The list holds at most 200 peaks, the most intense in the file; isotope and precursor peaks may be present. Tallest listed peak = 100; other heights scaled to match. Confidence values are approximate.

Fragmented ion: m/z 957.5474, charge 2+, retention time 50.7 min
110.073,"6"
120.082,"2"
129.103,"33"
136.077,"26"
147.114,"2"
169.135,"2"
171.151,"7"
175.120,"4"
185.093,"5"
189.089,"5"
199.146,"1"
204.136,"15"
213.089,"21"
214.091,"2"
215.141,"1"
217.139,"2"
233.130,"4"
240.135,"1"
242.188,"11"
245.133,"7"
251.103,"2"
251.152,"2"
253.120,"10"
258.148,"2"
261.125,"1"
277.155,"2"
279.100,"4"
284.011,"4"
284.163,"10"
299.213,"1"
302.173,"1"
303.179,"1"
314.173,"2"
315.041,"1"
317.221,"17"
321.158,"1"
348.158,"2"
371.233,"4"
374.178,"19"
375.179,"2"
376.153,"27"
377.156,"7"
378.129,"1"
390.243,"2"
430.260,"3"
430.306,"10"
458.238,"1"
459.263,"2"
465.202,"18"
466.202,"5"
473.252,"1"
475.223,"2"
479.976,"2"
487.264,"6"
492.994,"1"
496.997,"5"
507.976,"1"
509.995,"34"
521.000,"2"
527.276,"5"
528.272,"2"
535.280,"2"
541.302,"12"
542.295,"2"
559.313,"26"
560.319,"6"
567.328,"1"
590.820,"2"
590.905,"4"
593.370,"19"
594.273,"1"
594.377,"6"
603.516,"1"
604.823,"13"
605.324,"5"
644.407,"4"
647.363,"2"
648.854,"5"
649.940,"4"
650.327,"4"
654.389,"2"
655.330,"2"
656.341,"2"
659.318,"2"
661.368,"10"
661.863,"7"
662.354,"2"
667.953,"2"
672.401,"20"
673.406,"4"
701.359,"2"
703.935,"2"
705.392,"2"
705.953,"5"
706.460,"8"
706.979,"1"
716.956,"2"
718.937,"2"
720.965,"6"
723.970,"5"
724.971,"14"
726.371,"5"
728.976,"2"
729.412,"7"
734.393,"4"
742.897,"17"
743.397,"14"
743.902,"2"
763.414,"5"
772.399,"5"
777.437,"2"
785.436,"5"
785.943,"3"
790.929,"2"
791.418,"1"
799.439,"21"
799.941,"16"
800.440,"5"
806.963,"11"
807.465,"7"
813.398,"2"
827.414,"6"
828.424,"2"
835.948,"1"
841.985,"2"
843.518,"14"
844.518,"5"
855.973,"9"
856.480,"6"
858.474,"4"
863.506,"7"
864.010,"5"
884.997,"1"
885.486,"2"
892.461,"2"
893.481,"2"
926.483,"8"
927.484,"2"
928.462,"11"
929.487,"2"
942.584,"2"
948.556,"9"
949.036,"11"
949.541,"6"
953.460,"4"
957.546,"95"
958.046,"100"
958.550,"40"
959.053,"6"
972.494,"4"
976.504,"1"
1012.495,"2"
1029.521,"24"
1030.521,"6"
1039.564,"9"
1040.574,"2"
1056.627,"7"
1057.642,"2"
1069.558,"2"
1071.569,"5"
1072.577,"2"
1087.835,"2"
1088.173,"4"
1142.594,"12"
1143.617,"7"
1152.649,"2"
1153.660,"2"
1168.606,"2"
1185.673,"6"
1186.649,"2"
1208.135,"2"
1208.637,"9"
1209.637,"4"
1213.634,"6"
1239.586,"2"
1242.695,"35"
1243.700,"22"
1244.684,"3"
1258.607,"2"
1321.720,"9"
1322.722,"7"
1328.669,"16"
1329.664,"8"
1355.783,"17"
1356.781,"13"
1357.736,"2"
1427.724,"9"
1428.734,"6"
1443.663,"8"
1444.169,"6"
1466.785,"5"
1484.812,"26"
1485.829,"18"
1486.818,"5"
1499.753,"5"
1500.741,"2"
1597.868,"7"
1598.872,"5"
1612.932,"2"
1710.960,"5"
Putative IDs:
1. TSLKEIGENVHIYLIGK - 99%
PTMs: none
Error: +9.4 ppm
Share of listed intensity explained: 60%
Protein's organism: Homo sapiens
Observed mass: 1913.080 Da
Stretches of unproven order: T1-S2
Explained peaks: 110.073 imm(H) | 129.103 y1-H2O | 136.077 imm(Y) | 147.114 y1 | 189.089 b2 | 204.136 y2 | 240.135 internal-KE-H2O | 242.188 internal-LK | 251.152 internal-HI | 258.148 internal-KE | 277.155 internal-IY | 284.163 b3-H2O | 302.173 b3 | 317.221 y3 | 371.233 internal-LKE | 390.243 internal-IYL | 430.306 y4 | 541.302 b5-H2O | 559.313 b5 | 560.319 b5 isotope | 593.370 y5 | 594.377 y5 isotope | 604.823 b11++ | 605.324 b11++ isotope | 644.407 a6 | 654.389 b6-H2O | 661.368 b12++ | 672.401 b6 | 673.406 b6 isotope | 706.460 y6 | 729.412 b7 | 742.897 b13++ | 743.397 b13++ isotope | 743.902 b13++ 2nd isotope | 790.929 b14-NH3++ | 799.439 b14++ | 799.941 b14++ isotope | 800.440 b14++ 2nd isotope | 806.963 y14++ | 807.465 y14++ isotope | 843.518 y7 | 844.518 y7 isotope | 855.973 b15++ | 856.480 b15++ isotope | 858.474 b8 | 863.506 y15++ | 864.010 y15++ isotope | 942.584 y8 | 949.036 precursor-NH3++ | 949.541 precursor-NH3++ isotope | 957.546 precursor++ | 958.046 precursor++ isotope | 958.550 precursor++ 2nd isotope | 959.053 precursor++ 3rd isotope | 1056.627 y9 | 1071.569 b10 | 1072.577 b10 isotope | 1185.673 y10 | 1208.637 b11 | 1209.637 b11 isotope | 1242.695 y11 | 1243.700 y11 isotope | 1321.720 b12 | 1322.722 b12 isotope | 1355.783 y12 | 1356.781 y12 isotope | 1466.785 b13-H2O | 1484.812 y13 | 1597.868 b14 | 1598.872 b14 isotope | 1612.932 y14 | 1710.960 b15

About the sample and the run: Biological source: Homo sapiens. Digested with trypsin. Peptide fragmentation: HCD.